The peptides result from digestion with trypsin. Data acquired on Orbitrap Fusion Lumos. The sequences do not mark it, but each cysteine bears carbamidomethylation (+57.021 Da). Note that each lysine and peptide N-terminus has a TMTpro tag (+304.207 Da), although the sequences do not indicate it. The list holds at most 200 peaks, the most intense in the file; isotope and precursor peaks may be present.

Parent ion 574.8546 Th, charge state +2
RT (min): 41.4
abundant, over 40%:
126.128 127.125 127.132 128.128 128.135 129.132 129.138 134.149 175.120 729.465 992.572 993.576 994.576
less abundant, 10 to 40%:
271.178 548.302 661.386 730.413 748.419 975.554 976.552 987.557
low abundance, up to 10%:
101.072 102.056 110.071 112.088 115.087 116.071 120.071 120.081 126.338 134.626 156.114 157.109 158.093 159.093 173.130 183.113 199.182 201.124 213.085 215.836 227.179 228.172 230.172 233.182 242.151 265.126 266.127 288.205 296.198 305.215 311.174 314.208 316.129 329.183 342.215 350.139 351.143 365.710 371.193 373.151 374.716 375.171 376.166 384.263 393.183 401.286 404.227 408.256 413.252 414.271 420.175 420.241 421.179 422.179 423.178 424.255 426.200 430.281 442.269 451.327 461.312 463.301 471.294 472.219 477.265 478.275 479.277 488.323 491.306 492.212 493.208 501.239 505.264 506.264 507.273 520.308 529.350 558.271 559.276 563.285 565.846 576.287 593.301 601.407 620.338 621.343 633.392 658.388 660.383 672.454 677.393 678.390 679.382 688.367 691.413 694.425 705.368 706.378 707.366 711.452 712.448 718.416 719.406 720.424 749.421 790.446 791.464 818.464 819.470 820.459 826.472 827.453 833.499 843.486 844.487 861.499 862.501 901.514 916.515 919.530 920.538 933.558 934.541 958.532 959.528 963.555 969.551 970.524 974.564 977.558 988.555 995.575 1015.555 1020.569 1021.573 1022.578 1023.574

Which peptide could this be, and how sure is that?
DGALSLLR (prob. 99%)

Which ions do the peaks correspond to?
112.088 Imm-R-NH3, 126.128 reporter ion, 127.125 reporter ion, 127.132 reporter ion, 128.128 reporter ion, 128.135 reporter ion, 129.132 reporter ion, 129.138 reporter ion, 134.149 reporter ion, 157.109 y1-H2O, 158.093 y1-NH3, 175.120 y1, 242.151 internal GAL, 271.178 y2-NH3, 288.205 y2, 296.198 internal LSL-H2O, 305.215 whole tag, 314.208 internal LSL, 329.183 internal GALS, 384.263 y3-NH3, 401.286 y3, 420.241 b1, 471.294 y4-NH3, 477.265 b2, 488.323 y4, 520.308 a3, 548.302 b3, 565.846 p-H2O^2, 601.407 y5, 633.392 a4, 661.386 b4, 711.452 y7-H2O, 720.424 a5, 729.465 y7, 730.413 b5-H2O, 748.419 b5, 749.421 b5 isotope, 843.486 b6-H2O, 844.487 b6-H2O isotope, 861.499 b6, 862.501 b6 isotope
Likely also present: WEVAALR, 2+, precursor 574.84. Ions: 430.281 y4, 529.350 y5, 620.338 b2, 658.388 y6, 719.406 b3, 790.446 b4, 974.564 b6